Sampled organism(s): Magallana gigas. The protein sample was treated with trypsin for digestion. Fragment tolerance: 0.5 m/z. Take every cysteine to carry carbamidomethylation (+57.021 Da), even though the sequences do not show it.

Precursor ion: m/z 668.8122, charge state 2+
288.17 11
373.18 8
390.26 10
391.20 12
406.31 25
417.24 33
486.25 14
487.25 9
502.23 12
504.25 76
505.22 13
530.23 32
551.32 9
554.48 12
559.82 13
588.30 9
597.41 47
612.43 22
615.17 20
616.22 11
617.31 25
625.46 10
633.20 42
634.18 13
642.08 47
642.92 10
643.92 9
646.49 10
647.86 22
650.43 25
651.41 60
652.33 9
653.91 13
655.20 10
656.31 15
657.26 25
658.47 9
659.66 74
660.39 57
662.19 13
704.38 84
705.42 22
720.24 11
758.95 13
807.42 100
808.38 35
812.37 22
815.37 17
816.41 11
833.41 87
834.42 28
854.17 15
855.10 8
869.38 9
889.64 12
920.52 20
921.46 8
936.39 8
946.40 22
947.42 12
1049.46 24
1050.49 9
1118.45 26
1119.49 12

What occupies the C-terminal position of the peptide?
That is arginine (R).

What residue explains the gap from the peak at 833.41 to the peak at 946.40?
A residue mass of 113.08, that of leucine or isoleucine (L/I), matches the observed gap of 112.99.

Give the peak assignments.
{"y3-17 or b4-18": 373.18, "y3": 390.26, "b4": 391.20, "y7^2": 417.24, "y4-18 or b5-18": 486.25, "y4 or b5": 504.25, "y10^2": 559.82, "b6-18": 615.17, "y5": 617.31, "y11^2": 625.46, "b6": 633.20, "b6 13C": 634.18, "precursor-18^2": 659.66, "y6": 704.38, "y6 13C": 705.42, "b7": 720.24, "b8-18 or y7-18": 815.37, "y7": 833.41, "y7 13C": 834.42, "y8": 946.40, "y10": 1118.45, "y10 13C": 1119.49}

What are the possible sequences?
SMGDLESINTNR, 99%